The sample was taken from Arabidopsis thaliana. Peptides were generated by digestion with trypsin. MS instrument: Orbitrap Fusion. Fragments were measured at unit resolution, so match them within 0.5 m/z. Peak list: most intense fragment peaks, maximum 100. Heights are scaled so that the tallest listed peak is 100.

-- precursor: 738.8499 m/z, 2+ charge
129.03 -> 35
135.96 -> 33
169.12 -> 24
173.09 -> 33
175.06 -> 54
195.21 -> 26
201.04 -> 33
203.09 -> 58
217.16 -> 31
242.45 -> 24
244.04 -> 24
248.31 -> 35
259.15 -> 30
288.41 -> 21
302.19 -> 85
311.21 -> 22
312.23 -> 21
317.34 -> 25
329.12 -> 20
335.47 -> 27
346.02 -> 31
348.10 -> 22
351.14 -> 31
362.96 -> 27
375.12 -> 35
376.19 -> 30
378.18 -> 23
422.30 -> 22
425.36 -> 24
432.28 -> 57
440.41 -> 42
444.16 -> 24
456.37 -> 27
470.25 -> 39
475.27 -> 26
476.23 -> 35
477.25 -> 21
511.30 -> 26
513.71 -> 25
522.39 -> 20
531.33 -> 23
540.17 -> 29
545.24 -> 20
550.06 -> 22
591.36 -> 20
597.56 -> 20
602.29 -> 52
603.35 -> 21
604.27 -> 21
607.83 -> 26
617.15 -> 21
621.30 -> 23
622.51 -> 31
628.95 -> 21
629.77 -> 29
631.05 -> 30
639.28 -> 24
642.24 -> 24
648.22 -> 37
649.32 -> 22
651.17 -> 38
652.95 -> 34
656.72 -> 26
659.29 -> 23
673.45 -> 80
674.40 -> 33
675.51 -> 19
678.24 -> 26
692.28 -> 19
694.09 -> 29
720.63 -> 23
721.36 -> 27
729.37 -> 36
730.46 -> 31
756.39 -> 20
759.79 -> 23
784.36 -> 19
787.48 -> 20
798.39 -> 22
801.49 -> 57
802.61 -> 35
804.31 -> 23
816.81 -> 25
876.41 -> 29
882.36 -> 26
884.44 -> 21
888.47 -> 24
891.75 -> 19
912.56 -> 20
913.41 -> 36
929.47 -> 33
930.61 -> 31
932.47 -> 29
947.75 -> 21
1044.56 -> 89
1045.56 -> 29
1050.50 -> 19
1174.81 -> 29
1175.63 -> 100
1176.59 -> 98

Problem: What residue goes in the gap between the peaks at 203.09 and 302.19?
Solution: Delta = 99.10; match: valine (V) (residue mass 99.07).

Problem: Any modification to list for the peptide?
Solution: No, there is none to report.

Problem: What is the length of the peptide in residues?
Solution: 14 residues in total.

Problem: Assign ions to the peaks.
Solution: 1175.63 y11 | 1044.56 y10 | 302.19 b3 | 673.45 y7 | 203.09 b2 | 801.49 y8 | 432.28 y4 | 175.06 a2 or y1 | 602.29 y6 | 802.61 y8 iso1 | 929.47 y9 | 674.40 y7 iso1 | 804.31 b7 | 659.29 b6-NH3 | 531.33 y5 | 603.35 y6 iso1

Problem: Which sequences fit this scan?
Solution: MAVMDQQAAVAEGR
How sure: high, 99%
Next best: nothing close

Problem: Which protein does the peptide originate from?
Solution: Phosphopantothenate--cysteine ligase 1 (PPCS1, Q8GXR5), residues 137 to 150 (other genes whose proteins hold it: 3).

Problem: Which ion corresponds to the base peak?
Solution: For m/z 1175.63, the assignment is y11: the last 11 residues (MDQQAAVAEGR), charge 1+.

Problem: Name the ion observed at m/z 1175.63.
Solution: Peak m/z 1175.63 -> y11: the last 11 residues (MDQQAAVAEGR), charge 1+.